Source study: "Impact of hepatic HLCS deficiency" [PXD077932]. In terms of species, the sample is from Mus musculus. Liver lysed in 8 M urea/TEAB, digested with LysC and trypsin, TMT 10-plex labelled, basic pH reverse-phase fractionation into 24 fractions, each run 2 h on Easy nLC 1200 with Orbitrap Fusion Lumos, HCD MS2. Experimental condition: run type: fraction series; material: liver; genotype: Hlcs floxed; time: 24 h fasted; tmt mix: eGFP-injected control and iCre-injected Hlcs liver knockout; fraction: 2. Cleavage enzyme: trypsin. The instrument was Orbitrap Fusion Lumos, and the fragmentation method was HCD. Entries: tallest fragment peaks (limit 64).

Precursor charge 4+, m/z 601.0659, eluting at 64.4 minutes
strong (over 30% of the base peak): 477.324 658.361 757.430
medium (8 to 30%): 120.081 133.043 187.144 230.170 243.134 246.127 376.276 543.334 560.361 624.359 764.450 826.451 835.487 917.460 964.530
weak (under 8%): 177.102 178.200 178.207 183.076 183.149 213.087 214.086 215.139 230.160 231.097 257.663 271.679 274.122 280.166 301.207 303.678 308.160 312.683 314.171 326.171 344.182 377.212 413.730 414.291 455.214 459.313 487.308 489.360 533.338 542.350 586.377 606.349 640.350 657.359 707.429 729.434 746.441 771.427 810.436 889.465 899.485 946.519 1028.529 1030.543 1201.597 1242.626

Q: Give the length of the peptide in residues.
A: 17 residues in total.

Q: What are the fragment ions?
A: {"376.276": "y1 +K(+229.16)", "477.324": "y2 +T", "624.359": "y3 +M(+15.99)", "312.683": "y3 2+", "771.427": "y4 +F", "899.485": "y6 +AG", "1028.529": "y7 +E", "301.207": "b1 +(+229.16)-A", "414.291": "b2 +L", "543.334": "b3 +E", "658.361": "b4 +D", "757.430": "b5 +V", "917.460": "b6 +C(+57.02)", "1030.543": "b7 +I", "459.313": "y2-H2O", "230.160": "y2-H2O 2+", "560.361": "y3-CH4SO", "606.349": "y3-H2O", "303.678": "y3-H2O 2+", "707.429": "y4-CH4SO", "377.212": "y4-H2O 2+", "764.450": "y5-CH4SO", "810.436": "y5-H2O", "835.487": "y6-CH4SO", "964.530": "y7-CH4SO", "640.350": "b4-H2O", "1242.626": "b9-H2O", "729.434": "a5", "889.465": "a6", "187.144": "internal-TI-CO", "213.087": "internal-ET-H2O", "215.139": "internal-TI", "231.097": "internal-ET", "243.134": "internal-LE", "246.127": "internal-C(+57.02)I-CO", "274.122": "internal-C(+57.02)I", "314.171": "internal-IEA", "326.171": "internal-IET-H2O", "344.182": "internal-IET", "120.081": "imm(F)", "133.043": "imm(C(cam))", "230.170": "intact tag"}

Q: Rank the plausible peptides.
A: (+229.16)-ALEDVC(+57.02)IETIEAGFM(+15.99)TK(+229.16) (prob. 0.99)

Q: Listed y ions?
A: y1, y2, y3, y4, y6 and y7.

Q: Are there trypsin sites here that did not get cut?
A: None.

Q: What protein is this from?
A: Isocitrate dehydrogenase [NADP] cytoplasmic (Idh1, O88844), residues 358 to 374.